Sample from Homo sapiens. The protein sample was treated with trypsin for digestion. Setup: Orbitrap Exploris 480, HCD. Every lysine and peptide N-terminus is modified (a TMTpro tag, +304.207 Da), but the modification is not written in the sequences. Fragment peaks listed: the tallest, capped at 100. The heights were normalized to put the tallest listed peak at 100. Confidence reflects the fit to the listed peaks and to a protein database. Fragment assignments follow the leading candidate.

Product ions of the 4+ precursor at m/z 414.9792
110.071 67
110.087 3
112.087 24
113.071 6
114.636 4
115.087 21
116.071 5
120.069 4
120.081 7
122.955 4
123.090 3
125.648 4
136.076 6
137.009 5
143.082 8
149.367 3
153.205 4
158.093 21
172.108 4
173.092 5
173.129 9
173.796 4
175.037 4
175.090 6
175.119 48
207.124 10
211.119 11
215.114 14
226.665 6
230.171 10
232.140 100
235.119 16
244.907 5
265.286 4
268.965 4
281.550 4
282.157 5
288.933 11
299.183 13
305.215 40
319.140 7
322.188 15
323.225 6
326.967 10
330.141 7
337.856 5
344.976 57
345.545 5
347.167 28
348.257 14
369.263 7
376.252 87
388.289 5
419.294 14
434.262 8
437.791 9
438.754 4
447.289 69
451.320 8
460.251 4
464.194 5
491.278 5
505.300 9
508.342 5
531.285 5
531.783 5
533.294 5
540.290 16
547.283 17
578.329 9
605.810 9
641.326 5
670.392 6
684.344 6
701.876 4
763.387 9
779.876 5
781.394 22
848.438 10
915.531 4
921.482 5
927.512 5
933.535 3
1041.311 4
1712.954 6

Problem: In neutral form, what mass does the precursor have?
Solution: 1655.888 Da = 4 × (m/z − 1.00728).

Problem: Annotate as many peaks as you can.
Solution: 175.119 [y_1 +R]; 232.140 [y_2 +G]; 347.167 [y_3 +D]; 460.251 [y_4 +I]; 547.283 [y_5 +S]; 684.344 [y_6 +H]; 781.394 [y_7 +P]; 540.290 [y_10^2 +AAR]; 605.810 [y_11^2 +M]; 641.326 [y_12^2 +A]; 376.252 [b_1 +A]; 447.289 [b_2 +A]; 578.329 [b_3 +M]; 438.754 [b_6^2 +AAR]; 158.093 [y_1-NH3]; 215.114 [y_2-NH3]; 330.141 [y_3-NH3]; 763.387 [y_7-H2O]; 531.285 [y_10-H2O^2]; 348.257 [a_1]; 419.294 [a_2]; 115.087 [internal-AA-CO]; 143.082 [internal-AA]; 207.124 [internal-PH-CO]; 235.119 [internal-PH]; 299.183 [internal-AAR]; 110.071 [Imm-H]; 112.087 [Imm-R-NH3]; 305.215 [tag ion]; 531.783 [y_10-H2O^2 M+1]

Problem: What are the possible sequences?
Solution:
1. AAMAARPHSIDGR 0.99

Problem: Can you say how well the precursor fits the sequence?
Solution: Theoretical m/z = 414.9785, thus error = +1.6 ppm.

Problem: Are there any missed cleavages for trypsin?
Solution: Missed sites: 0.

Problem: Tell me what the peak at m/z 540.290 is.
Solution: m/z 540.290 is assigned as y_10^2, that is, the last 10 residues (AARPHSIDGR), charge 2+.